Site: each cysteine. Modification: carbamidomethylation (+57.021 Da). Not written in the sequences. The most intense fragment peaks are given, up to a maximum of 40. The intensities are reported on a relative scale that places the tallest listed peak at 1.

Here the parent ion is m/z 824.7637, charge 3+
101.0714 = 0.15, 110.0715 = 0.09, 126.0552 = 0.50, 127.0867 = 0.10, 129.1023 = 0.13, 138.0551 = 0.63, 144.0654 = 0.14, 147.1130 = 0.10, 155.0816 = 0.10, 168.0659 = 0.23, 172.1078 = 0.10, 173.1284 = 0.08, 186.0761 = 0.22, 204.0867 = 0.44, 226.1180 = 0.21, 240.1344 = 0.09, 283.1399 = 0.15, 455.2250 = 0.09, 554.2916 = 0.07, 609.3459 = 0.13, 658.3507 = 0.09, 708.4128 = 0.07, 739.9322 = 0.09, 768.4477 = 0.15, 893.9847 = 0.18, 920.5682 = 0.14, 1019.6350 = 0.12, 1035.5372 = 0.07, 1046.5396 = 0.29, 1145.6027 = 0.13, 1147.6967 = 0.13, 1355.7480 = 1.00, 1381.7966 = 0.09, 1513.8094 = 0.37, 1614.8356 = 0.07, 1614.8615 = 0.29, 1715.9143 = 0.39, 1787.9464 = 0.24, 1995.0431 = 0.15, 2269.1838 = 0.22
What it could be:
1. VTGPQATTGTPLVTMRPASQAGK and O-linked sugar of composition HexNAc1 (+203.079 Da), position not fixed by the fragments: 90%
Precursor neutral mass: 2471.269 Da
Fragment ions:
m/z 101.0714: immonium Q
m/z 127.0867: int(GP-CO)
m/z 129.1023: y1-H2O
m/z 138.0551: HexNAc fragment oxonium
m/z 144.0654: HexNAc fragment oxonium
m/z 147.1130: y1
m/z 155.0816: int(GP)
m/z 168.0659: HexNAc-2H2O oxonium
m/z 173.1284: a2
m/z 186.0761: HexNAc-H2O oxonium
m/z 204.0867: HexNAc oxonium
m/z 226.1180: int(PQ)
m/z 240.1344: b3-H2O
m/z 283.1399: int(GPQ)
m/z 455.2250: int(PASQA)
m/z 554.2916: b6
m/z 658.3507: y7
m/z 893.9847: y18++
m/z 1046.5396: y10
m/z 1145.6027: y11
m/z 1355.7480: y13
m/z 1513.8094: y15
m/z 1614.8615: y16
m/z 1715.9143: y17
m/z 1995.0431: b20
m/z 2269.1838: Y0

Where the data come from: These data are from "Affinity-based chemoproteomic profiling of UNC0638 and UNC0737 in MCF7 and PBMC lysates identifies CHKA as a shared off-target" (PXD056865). Taxon: Homo sapiens. Recorded for this sample: strain: MCF7; material: whole cell lysate; extract: affinity pull-down on immobilised UNC0965 (biotinylated UNC0638). Protease: trypsin. Instrument | Q Exactive. Processing: isotope clusters collapsed and converted to charge 1; other peaks left as measured.